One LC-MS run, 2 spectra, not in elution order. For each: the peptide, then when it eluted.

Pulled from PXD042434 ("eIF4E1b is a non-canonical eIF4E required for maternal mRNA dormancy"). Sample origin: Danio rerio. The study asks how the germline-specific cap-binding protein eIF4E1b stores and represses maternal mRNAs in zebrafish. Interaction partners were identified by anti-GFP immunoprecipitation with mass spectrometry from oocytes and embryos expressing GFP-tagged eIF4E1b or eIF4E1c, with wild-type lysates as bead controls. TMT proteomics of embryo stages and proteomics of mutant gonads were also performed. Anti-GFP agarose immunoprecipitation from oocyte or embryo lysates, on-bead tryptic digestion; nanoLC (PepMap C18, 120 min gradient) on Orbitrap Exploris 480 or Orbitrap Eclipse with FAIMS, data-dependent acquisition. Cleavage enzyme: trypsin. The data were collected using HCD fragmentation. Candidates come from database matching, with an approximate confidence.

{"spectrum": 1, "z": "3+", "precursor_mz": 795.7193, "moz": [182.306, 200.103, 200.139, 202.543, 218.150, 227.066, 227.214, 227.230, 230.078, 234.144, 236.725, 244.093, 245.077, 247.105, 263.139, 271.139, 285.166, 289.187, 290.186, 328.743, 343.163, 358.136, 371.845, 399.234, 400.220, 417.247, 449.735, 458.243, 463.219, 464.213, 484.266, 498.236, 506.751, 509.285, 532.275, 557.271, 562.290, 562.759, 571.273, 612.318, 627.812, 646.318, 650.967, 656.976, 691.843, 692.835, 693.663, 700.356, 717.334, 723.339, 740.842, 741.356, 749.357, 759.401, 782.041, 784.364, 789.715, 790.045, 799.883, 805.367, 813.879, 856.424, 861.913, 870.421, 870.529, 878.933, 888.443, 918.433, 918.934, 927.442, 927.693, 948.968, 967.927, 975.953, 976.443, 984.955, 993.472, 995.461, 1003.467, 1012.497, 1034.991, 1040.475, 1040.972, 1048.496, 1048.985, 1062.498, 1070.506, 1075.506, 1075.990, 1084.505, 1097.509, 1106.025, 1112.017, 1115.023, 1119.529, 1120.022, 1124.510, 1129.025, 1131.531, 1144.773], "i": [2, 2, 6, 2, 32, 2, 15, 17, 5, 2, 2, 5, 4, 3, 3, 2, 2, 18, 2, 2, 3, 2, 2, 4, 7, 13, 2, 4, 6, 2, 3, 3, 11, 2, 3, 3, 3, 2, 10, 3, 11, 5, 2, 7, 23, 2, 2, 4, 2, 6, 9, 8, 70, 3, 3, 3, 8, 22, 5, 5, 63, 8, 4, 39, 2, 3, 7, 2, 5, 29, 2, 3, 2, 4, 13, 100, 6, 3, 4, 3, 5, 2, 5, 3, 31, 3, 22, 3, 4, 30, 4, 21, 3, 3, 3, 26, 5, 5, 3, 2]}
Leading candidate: RQAQQERDELQDEINN(+0.98)QAAK (very high, 99%)
Identified fragments: 200.10 int(QA), 200.14 y2-H2O, 218.15 y2, 227.07 int(DE-H2O), 230.08 int(NN(+0.98)), 244.09 int(QD), 245.08 int(DE), 271.14 int(QAA), 285.17 b2, 289.19 y3, 343.16 int(INN(+0.98)), 358.14 int(NN(+0.98)Q), 399.23 y4-H2O, 400.22 y4-NH3, 417.25 y4, 484.27 b4, 498.24 b8-NH3 2+, 506.75 b8 2+, 532.28 y5, 562.76 b9-NH3 2+, 571.27 b9 2+, 612.32 b5, 627.81 b10 2+, 646.32 y6, 691.84 b11 2+, 740.84 b12-NH3 2+, 749.36 b12 2+, 759.40 y7, 789.72 p-H2O 3+, 790.05 p-NH3 3+, 805.37 b13-NH3 2+, 813.88 b13 2+, 861.91 b14-NH3 2+, 870.42 b14 2+, 888.44 y8, 918.43 b15-H2O 2+, 918.93 b15-NH3 2+, 927.44 b15 2+, 975.95 b16-H2O 2+, 976.44 b16-NH3 2+, 984.96 b16 2+, 995.46 b8-NH3, 1003.47 y9, 1012.50 b8, 1040.48 b17-NH3 2+, 1040.97 b17-NH3 2+ isotope, 1048.99 b17 2+, 1075.51 b18-H2O 2+, 1075.99 b18-NH3 2+, 1084.51 b18 2+, 1106.03 y19-H2O 2+, 1115.02 y19 2+, 1120.02 b19 2+, 1124.51 b9-NH3, 1131.53 y10
Elution time: 44.1 minutes

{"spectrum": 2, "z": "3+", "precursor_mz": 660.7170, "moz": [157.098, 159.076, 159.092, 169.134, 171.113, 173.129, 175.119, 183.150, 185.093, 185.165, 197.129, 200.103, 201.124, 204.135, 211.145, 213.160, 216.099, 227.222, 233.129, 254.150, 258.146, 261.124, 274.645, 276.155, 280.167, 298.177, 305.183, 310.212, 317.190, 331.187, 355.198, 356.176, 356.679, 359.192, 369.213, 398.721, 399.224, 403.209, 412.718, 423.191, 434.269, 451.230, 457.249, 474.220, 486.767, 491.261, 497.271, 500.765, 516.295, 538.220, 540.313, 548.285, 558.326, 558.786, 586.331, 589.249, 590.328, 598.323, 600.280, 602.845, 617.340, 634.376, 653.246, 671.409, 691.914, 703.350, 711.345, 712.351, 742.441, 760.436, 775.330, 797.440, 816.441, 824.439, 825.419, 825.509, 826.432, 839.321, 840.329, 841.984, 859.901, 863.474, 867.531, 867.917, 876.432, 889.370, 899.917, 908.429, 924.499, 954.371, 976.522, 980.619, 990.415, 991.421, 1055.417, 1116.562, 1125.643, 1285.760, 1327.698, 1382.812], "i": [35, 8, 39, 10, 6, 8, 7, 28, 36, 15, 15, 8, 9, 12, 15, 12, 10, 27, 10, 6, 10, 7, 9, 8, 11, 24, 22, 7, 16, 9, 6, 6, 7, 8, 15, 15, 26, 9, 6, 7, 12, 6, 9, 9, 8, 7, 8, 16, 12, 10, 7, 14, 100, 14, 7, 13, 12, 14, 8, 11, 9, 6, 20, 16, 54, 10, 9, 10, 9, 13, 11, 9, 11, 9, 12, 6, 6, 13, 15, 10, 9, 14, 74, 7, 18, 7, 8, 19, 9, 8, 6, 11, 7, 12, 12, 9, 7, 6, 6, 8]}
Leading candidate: SPIAQTPPAHLPVIPGVTGK (very high, 99%)
Identified fragments: 157.10 a2, 185.09 b2, 204.14 y2, 254.15 int(PGV), 258.15 int(GVT), 280.17 b3-H2O, 298.18 b3, 305.18 y3, 310.21 int(LPV), 355.20 int(PGVT), 369.21 b4, 403.21 int(PPAH), 434.27 y9 2+, 497.27 b5, 500.77 b10 2+, 516.30 int(PPAHL), 540.31 y6-H2O, 558.33 y6, 598.32 b6, 634.38 y13-H2O 2+, 671.41 y7, 691.91 y14 2+, 742.44 y15 2+, 760.44 b15 2+, 841.98 y17 2+, 867.53 y9, 980.62 y10, 1285.76 y13, 1382.81 y14
Elution time: 75.0 minutes